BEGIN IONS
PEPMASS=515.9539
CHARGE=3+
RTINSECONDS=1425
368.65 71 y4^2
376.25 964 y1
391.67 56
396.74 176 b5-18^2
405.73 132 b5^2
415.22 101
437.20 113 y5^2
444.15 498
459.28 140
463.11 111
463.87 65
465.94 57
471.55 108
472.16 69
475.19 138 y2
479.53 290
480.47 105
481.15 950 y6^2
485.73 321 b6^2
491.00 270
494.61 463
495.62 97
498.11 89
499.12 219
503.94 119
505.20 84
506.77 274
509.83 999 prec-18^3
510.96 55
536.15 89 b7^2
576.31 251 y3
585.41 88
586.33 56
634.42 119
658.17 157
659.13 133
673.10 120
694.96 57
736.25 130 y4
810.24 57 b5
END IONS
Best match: [+229.1629]-DQISHC[+57.0215]TVK[+229.1629] [0.99]
Matched intensity: 52% | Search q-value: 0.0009 | From protein: E3 ubiquitin-protein ligase TRIM9 (Trim9, Q8C7M3) | Residues: 351-359

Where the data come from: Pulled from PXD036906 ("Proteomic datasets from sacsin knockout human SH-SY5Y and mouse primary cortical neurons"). The material is from Mus musculus. enzyme=trypsin. Fragmented by CID. MS2 resolution: low (0.5 m/z tolerance).